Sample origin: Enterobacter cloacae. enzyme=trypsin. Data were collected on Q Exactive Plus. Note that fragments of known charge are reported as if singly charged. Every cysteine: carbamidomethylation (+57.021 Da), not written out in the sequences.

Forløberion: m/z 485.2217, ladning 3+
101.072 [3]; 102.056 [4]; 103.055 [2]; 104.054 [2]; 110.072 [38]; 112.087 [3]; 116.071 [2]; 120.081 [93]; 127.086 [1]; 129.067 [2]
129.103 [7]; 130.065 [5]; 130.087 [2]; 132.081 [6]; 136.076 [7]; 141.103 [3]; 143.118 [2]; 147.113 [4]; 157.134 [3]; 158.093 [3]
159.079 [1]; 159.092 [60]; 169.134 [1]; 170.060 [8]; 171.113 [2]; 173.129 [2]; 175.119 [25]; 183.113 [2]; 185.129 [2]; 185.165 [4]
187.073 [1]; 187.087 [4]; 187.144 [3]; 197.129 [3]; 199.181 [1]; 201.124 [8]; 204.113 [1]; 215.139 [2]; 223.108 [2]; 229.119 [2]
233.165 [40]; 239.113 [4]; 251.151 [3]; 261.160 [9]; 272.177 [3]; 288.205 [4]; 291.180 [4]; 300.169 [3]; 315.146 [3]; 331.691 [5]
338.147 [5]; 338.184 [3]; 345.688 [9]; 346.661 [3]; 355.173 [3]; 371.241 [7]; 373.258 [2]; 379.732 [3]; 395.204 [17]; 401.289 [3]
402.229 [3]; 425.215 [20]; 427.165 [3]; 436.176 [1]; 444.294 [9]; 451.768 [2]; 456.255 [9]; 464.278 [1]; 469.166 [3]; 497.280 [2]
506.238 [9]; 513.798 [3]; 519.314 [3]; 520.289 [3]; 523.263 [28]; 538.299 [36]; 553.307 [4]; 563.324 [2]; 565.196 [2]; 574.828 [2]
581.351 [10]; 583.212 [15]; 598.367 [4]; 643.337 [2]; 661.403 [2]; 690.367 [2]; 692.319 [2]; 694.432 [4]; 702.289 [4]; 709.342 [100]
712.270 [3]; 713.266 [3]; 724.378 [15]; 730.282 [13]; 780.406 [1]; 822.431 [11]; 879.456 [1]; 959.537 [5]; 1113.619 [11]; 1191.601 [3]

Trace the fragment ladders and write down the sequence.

The precursor is at m/z 485.2217, its charge is 3+, and its neutral mass is 1452.643 Da.

y ions read from the C-terminal end; the starting point is water plus a proton (19.018):
y1 175.119: +156.101 = R
y2 338.184: +163.065 = Y
y3 425.215: +87.031 = S
y4 538.299: +113.084 = L/I
y5 724.378: +186.079 = W
From the final y ion to the full peptide (MH+): 729.27 = a stretch that the mass alone does not identify

From a start of one proton (1.007), the b ions read from the N-terminal end:
b2 239.113: +238.106 = a gap (could be H + T, in either order)
b4 469.166: +230.053 = tentatively D + D
b5 583.212: +114.046 = N
b6 730.282: +147.070 = F

Reading, N- to C-terminus: (238.106 Da)(230.053 Da)NFWLSYR (unresolved stretches are given as masses). L stands for leucine or isoleucine, which have the same mass.

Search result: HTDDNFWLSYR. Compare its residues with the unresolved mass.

HT accounts for the 238.106 gap (calc. 238.107).
DD accounts for the 230.053 gap (calc. 230.054).
Calculated mass 1452.642 Da; observed 1452.643 Da.

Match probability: 99%
Peak assignments: 110.072 [imm H] | 112.087 [imm R-NH3] | 120.081 [imm F] | 136.076 [imm Y] | 158.093 [y1-NH3] | 159.092 [imm W] | 173.129 [int(LS-CO)] | 175.119 [y1] | 183.113 [int(LS-H2O)] | 201.124 [int(LS)] | 239.113 [b2] | 272.177 [int(WL-CO)] | 300.169 [int(WL)] | 338.184 [y2] | 425.215 [y3] | 469.166 [b4] | 520.289 [y4-H2O] | 538.299 [y4] | 565.196 [b5-H2O] | 583.212 [b5] | 702.289 [a6] | 712.270 [b6-H2O] | 724.378 [y5] | 730.282 [b6]